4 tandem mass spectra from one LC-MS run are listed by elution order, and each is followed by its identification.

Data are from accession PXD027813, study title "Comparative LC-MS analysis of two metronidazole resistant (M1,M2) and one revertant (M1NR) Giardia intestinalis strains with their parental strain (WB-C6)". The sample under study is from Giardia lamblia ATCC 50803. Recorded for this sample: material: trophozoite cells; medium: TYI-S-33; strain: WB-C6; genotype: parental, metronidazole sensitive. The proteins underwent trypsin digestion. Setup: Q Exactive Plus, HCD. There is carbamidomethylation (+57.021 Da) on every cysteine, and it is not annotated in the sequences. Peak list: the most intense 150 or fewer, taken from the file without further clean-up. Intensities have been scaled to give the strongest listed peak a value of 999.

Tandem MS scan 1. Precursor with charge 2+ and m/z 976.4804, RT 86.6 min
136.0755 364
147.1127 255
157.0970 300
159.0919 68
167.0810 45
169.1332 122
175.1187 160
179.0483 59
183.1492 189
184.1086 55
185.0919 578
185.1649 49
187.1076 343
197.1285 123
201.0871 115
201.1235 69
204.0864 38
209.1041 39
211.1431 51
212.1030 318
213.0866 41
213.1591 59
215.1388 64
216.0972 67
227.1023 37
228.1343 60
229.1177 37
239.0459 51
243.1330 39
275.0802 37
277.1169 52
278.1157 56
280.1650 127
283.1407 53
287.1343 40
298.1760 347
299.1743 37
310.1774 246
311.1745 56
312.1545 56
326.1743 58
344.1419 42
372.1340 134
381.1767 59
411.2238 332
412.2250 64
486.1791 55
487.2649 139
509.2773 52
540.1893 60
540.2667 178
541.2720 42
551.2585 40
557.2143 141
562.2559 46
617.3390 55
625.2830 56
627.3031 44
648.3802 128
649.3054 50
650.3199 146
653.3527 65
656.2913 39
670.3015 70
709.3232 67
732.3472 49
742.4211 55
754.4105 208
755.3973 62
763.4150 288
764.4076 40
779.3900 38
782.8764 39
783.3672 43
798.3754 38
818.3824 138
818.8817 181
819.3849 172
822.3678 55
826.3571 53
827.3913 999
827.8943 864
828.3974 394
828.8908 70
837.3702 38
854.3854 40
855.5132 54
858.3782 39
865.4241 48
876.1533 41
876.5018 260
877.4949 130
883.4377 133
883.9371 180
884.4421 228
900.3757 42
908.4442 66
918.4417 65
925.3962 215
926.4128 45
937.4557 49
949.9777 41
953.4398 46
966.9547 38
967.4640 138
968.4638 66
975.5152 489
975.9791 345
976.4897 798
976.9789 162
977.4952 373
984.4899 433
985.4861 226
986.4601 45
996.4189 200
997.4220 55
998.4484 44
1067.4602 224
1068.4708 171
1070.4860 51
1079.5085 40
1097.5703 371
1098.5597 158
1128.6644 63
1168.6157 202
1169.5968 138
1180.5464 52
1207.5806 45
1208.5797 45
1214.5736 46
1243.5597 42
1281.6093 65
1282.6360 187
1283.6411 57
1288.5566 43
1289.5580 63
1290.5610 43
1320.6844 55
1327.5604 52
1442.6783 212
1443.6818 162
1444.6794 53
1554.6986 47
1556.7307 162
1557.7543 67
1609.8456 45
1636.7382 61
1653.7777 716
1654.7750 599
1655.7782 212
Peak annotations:
| m/z | ion |
|---|---|
| 147.1127 | y1 +K |
| 310.1774 | y2 +Y |
| 411.2238 | y3 +T |
| 540.2667 | y4 +E |
| 653.3527 | y5 +L |
| 883.4377 | y7 +ET |
| 984.4899 | y8 +T |
| 1097.5703 | y9 +L |
| 1168.6157 | y10 +A |
| 1282.6360 | y11 +N |
| 1442.6783 | y12 +C |
| 1556.7307 | y13 +N |
| 1653.7777 | y14 +P |
| 827.3913 | y14^2+ |
| 883.9371 | y15^2+ +L |
| 185.0919 | b2 +SP |
| 298.1760 | b3 +L |
| 509.2773 | b5 +PN |
| 854.3854 | b8 +CNA |
| 967.4640 | b9 +L |
| 865.4241 | y7-18 |
| 1636.7382 | y14-17 |
| 818.3824 | y14-18^2+ |
| 818.8817 | y14-17^2+ |
| 167.0810 | b2-18 |
| 280.1650 | b3-18 |
| 1180.5464 | b11-17 |
| 157.0970 | a2 |
| 975.9791 | p^2+ |
| 183.1492 | int(PL-28) |
| 184.1086 | int(PN-28) |
| 197.1285 | int(LT-18) |
| 211.1431 | int(PL) |
| 212.1030 | int(PN) |
| 215.1388 | int(LT) |
| 243.1330 | int(LE) |
| 275.0802 | int(NC) |
| 372.1340 | int(PNC) |
| 486.1791 | int(PNCN) |
| 557.2143 | int(PNCNA) |
| 670.3015 | int(PNCNAL) |
| 136.0755 | Imm-Y |
| 412.2250 | y3 isotope |
| 541.2720 | y4 isotope |
| 819.3849 | y14-17^2+ isotope |
| 827.8943 | y14^2+ isotope |
| 828.3974 | y14^2+ 2nd isotope |
| 884.4421 | y15^2+ isotope |
| 968.4638 | b9 isotope |
| 985.4861 | y8 isotope |
| 1283.6411 | y11 isotope |
| 1443.6818 | y12 isotope |
| 1444.6794 | y12 2nd isotope |
| 1654.7750 | y14 isotope |
| 1655.7782 | y14 2nd isotope |
Best hit: SPLPNCNALTETLETYK as its M+1 isotope [secure, 99%]
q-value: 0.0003
Neutral mass: 1950.946 Da (M+1 peak)
Order not fixed by the main ion series: S1-P2, E11-T12

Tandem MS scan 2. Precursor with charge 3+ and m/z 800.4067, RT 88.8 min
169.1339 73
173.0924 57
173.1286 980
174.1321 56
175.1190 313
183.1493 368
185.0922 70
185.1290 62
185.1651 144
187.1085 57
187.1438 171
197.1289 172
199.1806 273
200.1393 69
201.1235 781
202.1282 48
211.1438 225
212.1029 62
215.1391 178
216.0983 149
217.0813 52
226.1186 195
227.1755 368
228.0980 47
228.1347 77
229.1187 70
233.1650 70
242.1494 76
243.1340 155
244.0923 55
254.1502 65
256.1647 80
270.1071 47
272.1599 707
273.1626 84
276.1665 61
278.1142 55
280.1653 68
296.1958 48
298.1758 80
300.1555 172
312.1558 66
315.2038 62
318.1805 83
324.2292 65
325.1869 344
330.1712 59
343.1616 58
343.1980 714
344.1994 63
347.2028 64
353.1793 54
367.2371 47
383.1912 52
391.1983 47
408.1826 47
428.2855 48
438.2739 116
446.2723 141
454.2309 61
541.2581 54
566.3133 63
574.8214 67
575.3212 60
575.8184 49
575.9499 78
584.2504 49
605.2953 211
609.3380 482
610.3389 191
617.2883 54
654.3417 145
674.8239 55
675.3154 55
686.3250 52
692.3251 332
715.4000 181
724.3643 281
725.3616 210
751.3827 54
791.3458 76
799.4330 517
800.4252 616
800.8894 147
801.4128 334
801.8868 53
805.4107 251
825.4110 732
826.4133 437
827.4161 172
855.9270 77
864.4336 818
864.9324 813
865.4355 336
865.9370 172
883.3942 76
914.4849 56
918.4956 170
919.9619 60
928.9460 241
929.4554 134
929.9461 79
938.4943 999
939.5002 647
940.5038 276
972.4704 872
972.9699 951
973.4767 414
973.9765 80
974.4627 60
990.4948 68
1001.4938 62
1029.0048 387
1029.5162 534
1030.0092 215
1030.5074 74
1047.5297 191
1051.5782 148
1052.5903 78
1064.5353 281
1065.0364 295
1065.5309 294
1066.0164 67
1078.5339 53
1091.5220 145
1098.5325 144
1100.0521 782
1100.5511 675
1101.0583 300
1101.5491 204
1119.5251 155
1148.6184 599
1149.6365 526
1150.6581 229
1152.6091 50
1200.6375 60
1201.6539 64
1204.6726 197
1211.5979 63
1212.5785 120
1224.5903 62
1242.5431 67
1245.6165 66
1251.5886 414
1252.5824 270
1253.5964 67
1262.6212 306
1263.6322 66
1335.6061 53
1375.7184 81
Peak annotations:
| m/z | ion |
|---|---|
| 175.1190 | y1 +R |
| 276.1665 | y2 +T |
| 347.2028 | y3 +A |
| 446.2723 | y4 +V |
| 609.3380 | y5 +Y |
| 724.3643 | y6 +D |
| 825.4110 | y7 +T |
| 938.4943 | y8 +L |
| 1051.5782 | y9 +I |
| 1148.6184 | y10 +P |
| 574.8214 | y10^2+ |
| 928.9460 | y17^2+ |
| 972.4704 | y18^2+ +S |
| 1029.0048 | y19^2+ +L |
| 1064.5353 | y20^2+ +A |
| 1100.0521 | y21^2+ +A |
| 201.1235 | b2 +SI |
| 272.1599 | b3 +A |
| 343.1980 | b4 +A |
| 1251.5886 | b13 |
| 330.1712 | y3-17 |
| 566.3133 | y10-17^2+ |
| 919.9619 | y17-18^2+ |
| 1091.5220 | y21-17^2+ |
| 254.1502 | b3-18 |
| 325.1869 | b4-18 |
| 438.2739 | b5-18 |
| 1119.5251 | b12-18 |
| 173.1286 | a2 |
| 315.2038 | a4 |
| 173.0924 | int(AT) |
| 183.1493 | int(PI-28) |
| 185.0922 | int(PS) |
| 185.1290 | int(IA) |
| 187.1438 | int(LT-28) |
| 197.1289 | int(LT-18) |
| 199.1806 | int(IL-28) |
| 211.1438 | int(PI) |
| 212.1029 | int(NP) |
| 215.1391 | int(LT) |
| 216.0983 | int(TN) |
| 217.0813 | int(TD) |
| 227.1755 | int(IL) |
| 256.1647 | int(IAA) |
| 324.2292 | int(PIL) |
| 343.1616 | int(PSSA) |
| 174.1321 | a2 isotope |
| 202.1282 | b2 isotope |
| 273.1626 | b3 isotope |
| 344.1994 | b4 isotope |
| 575.3212 | y10^2+ isotope |
| 575.8184 | y10^2+ 2nd isotope |
| 610.3389 | y5 isotope |
| 725.3616 | y6 isotope |
| 826.4133 | y7 isotope |
| 827.4161 | y7 2nd isotope |
| 929.4554 | y17^2+ isotope |
| 939.5002 | y8 isotope |
| 940.5038 | y8 2nd isotope |
| 972.9699 | y18^2+ isotope |
| 973.4767 | y18^2+ 2nd isotope |
| 973.9765 | y18^2+ 3rd isotope |
| 1052.5903 | y9 isotope |
| 1065.0364 | y20^2+ isotope |
| 1065.5309 | y20^2+ 2nd isotope |
| 1100.5511 | y21^2+ isotope |
| 1101.0583 | y21^2+ 2nd isotope |
| 1252.5824 | b13 isotope |
| 1253.5964 | b13 2nd isotope |
Best hit: SIAALSEPSSATNPILTDYVATR with a sodium ion in place of a proton (+21.982 Da) (unlocalised) [probable, 90%]
Neutral mass: 2398.198 Da

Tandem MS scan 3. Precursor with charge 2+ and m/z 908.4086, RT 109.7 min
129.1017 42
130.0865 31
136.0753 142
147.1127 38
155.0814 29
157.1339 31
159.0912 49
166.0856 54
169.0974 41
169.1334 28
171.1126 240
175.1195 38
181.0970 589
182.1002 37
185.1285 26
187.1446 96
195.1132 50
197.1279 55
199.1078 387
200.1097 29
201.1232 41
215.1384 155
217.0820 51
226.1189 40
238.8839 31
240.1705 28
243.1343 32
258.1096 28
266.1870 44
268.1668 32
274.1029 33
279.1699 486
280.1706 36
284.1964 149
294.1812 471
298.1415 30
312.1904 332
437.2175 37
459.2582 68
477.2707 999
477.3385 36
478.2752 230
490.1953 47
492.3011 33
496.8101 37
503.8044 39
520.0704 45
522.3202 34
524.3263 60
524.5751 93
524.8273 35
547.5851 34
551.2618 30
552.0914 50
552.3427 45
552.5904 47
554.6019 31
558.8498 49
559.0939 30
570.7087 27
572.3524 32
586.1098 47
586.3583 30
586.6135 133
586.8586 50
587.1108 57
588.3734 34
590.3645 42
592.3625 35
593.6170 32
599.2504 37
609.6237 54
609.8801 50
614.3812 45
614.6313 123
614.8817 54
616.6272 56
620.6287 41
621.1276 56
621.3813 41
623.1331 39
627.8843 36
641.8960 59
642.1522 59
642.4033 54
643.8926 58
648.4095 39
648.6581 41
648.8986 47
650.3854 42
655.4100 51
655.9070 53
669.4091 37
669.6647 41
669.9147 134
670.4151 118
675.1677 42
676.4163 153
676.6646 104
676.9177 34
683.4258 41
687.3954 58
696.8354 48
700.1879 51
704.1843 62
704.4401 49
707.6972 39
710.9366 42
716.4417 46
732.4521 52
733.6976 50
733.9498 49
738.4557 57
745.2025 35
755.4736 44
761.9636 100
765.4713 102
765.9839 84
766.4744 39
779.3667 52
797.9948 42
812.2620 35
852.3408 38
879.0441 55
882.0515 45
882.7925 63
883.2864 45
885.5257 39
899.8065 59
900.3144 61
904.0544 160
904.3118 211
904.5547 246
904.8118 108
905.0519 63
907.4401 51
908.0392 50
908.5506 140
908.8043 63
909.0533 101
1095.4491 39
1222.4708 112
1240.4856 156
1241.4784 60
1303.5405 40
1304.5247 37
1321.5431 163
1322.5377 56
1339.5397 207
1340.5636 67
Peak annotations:
| m/z | ion |
|---|---|
| 166.0856 | y1 +F |
| 279.1699 | y2 +I |
| 477.2707 | y4 +PT |
| 217.0820 | b2 +SE |
| 274.1029 | b3 +G |
| 852.3408 | b8 |
| 1240.4856 | b12 |
| 1339.5397 | b13 +V |
| 459.2582 | y4-18 |
| 490.1953 | b5-18 |
| 1222.4708 | b12-18 |
| 1321.5431 | b13-18 |
| 258.1096 | int(EAG) |
| 294.1812 | int(PTI-18) |
| 312.1904 | int(PTI) |
| 280.1706 | y2 isotope |
| 478.2752 | y4 isotope |
| 1241.4784 | b12 isotope |
| 1322.5377 | b13-18 isotope |
Best hit: SEGSFTDQMEAGVPTIF [probable, 85%]
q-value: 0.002
Neutral mass: 1814.803 Da
Order not fixed by the main ion series: S1-E2, S4-Q8, M9-G12, P14-T15

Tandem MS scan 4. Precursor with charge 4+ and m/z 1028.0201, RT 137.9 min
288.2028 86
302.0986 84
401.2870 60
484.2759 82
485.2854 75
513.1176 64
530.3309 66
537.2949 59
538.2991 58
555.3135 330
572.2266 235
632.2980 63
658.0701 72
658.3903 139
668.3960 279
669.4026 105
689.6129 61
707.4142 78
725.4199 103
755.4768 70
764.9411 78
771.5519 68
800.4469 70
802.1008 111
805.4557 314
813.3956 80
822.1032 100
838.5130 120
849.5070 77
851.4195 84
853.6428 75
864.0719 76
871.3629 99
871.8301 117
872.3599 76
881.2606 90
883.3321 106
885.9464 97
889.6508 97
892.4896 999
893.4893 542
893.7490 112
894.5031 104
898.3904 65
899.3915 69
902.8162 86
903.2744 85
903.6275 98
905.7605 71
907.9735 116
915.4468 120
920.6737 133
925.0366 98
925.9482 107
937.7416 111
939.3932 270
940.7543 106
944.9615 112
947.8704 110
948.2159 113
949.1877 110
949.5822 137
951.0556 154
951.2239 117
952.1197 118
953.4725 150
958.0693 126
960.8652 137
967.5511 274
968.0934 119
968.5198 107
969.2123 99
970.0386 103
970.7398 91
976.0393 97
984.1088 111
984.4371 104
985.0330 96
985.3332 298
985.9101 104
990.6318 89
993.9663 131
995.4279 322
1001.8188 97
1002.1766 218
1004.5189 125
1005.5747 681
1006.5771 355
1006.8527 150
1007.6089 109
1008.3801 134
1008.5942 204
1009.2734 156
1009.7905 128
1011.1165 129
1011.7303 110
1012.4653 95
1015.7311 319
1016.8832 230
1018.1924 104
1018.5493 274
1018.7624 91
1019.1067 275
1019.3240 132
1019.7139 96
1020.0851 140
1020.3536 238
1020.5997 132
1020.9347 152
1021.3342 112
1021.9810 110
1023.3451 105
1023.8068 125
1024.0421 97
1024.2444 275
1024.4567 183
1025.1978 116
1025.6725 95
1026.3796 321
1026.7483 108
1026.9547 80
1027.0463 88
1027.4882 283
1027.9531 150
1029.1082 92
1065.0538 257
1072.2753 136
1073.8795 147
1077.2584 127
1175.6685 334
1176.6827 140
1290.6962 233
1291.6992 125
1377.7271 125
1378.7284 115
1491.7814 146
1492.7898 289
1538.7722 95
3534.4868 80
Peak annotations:
| m/z | ion |
|---|---|
| 288.2028 | y2 +LR |
| 401.2870 | y3 +L |
| 530.3309 | y4 +E |
| 658.3903 | y5 +Q |
| 805.4557 | y6 +F |
| 892.4896 | y7 +S |
| 1005.5747 | y8 +L |
| 1175.6685 | y10 +GL |
| 1290.6962 | y11 +D |
| 1377.7271 | y12 +S |
| 1491.7814 | y13 +N |
| 484.2759 | b4 |
| 555.3135 | b5 +A |
| 668.3960 | b6 +I |
| 725.4199 | b7 +G |
| 838.5130 | b8 +L |
| 967.5511 | b9 +E |
| 1538.7722 | b14 |
| 537.2949 | b5-18 |
| 707.4142 | b7-18 |
| 302.0986 | int(DAD) |
| 538.2991 | b5-18 isotope |
| 669.4026 | b6 isotope |
| 893.4893 | y7 isotope |
| 1006.5771 | y8 isotope |
| 1291.6992 | y11 isotope |
| 1378.7284 | y12 isotope |
| 1492.7898 | y13 isotope |
Best hit: EILQAIGLEPTDEELFTMIADADVNSDGLLSFQELLR as its M+3 isotope [probable, 90%]
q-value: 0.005
Neutral mass: 4108.051 Da (M+3 peak)
Order not fixed by the main ion series: E1-Q4, P10-E14, L15-V24, G28-L29, L36-R37